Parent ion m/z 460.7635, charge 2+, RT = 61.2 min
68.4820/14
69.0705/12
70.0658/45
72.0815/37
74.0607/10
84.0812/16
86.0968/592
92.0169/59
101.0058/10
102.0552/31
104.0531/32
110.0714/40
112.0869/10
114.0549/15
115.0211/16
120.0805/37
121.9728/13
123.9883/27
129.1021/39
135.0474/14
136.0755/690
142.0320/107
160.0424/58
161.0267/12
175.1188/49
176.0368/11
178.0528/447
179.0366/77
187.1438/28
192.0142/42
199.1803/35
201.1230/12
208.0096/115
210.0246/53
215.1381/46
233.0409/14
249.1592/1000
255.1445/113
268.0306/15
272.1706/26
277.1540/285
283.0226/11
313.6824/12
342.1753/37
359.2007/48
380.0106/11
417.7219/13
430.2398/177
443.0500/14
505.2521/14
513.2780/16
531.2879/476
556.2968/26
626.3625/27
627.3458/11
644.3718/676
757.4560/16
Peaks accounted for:
175.1188  y1 +R
272.1706  y2 +P
359.2007  y3 +S
430.2398  y4 +A
531.2879  y5 +T
644.3718  y6 +I
757.4560  y7 +I
277.1540  b2 +YI
255.1445  y2-17
342.1753  y3-17
513.2780  y5-18
626.3625  y6-18
627.3458  y6-17
313.6824  y6-18^2
249.1592  a2
187.1438  internal IT-28
215.1381  internal IT
70.0658  imm(P)
74.0607  imm(T)
86.0968  imm(L/I)
112.0869  imm(R-17)
136.0755  imm(Y)
Suggested sequence: YIITASPR
Reliability: 99%
Modifications: none; Monoisotopic mass: 919.5127 Da; Precursor error: -0.3 ppm; Neutral mass: 919.512 Da; Order taken from the database: none

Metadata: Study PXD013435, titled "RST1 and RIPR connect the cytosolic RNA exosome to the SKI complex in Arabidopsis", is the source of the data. Sampled organism(s): Arabidopsis thaliana. Flower buds lysed in Tris/NaCl/Triton buffer; anti-GFP (or anti-HA control) magnetic microbead IP on MACS columns; on-bead elution, trypsin digestion; nanoLC-MS/MS on EASY-nLC 1000 with Q Exactive Plus. Sample details: strain: Col-0; material: flower buds. Peptides were produced with trypsin as the protease.